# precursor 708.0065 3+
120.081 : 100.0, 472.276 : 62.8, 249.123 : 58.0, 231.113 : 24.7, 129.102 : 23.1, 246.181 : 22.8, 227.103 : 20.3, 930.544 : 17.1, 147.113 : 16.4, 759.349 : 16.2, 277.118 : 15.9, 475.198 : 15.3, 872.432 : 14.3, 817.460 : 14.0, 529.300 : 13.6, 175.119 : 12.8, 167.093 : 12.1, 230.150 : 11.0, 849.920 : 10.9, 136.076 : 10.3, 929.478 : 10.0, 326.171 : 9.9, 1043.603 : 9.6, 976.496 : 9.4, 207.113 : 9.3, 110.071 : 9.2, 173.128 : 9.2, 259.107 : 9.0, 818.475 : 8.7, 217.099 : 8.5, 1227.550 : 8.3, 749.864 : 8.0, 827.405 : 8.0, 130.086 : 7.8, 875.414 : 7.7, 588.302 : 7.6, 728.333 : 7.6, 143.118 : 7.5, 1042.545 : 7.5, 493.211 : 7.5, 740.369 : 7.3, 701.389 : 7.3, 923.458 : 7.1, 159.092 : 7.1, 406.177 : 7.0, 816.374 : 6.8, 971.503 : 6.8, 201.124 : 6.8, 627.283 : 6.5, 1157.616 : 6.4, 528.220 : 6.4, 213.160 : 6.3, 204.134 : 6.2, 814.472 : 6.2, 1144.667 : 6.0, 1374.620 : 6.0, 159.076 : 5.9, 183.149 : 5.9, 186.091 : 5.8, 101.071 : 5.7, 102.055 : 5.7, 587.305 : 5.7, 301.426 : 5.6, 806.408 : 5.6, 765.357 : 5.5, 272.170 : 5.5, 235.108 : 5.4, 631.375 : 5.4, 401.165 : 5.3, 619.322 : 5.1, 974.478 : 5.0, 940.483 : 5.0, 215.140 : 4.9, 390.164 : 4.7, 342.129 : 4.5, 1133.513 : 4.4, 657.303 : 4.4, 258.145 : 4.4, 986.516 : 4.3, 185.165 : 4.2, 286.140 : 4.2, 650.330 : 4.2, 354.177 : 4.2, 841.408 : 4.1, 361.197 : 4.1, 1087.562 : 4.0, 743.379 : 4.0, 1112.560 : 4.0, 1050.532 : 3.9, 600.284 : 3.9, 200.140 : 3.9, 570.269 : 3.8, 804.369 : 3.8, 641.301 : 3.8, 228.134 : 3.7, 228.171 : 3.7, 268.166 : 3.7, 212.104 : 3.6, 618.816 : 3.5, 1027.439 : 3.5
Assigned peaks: [(147.113, "y1 +K"), (246.181, "y2 +V"), (472.276, "y4 +PE"), (587.305, "y5 +D"), (759.349, "y7 +GD"), (872.432, "y8 +L"), (971.503, "y9 +V"), (1042.545, "y10 +A"), (618.816, "y11(2+) +H[Carbamidomethyl]"), (749.864, "y13(2+) +FD"), (806.408, "y14(2+) +L"), (849.920, "y15(2+) +S"), (923.458, "y16(2+) +F"), (277.118, "b2 +EF"), (129.102, "y1-18"), (130.086, "y1-17"), (228.171, "y2-18"), (570.269, "y5-17"), (841.408, "y15-17(2+)"), (259.107, "b2-18"), (406.177, "b3-18"), (493.211, "b4-18"), (1133.513, "b9-18"), (102.055, "a1"), (249.123, "a2"), (173.128, "int SL-28"), (185.165, "int VL-28"), (201.124, "int SL"), (207.113, "int FS-28"), (213.160, "int VL"), (217.099, "int FS-18"), (227.103, "int PE"), (235.108, "int FS"), (286.140, "int LGD"), (326.171, "int PEV"), (342.129, "int DPE"), (401.165, "int LGDD"), (528.220, "int FDH[Carbamidomethyl]A"), (110.071, "imm(H)"), (120.081, "imm(F)"), (619.322, "y11(2+) M+1")]
Peptide: EFFSLFDH[Carbamidomethyl]AVLGDDPEVK, probability 0.80; EFFSLFD[Carbamidomethyl]HAVLGDDPEVK, probability 0.05
Source protein: Pseudouridine 5'-phosphatase (PUDP, F6Q1R8)
Residues: 132-149
Protein's organism: Equus caballus
Precursor neutral mass: 2120.998 Da

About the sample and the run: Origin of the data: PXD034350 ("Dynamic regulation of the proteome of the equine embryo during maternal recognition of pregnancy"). The sample was prepared from Equus caballus. enzyme=trypsin. The spectra come from Q Exactive HF, and fragmentation was by HCD.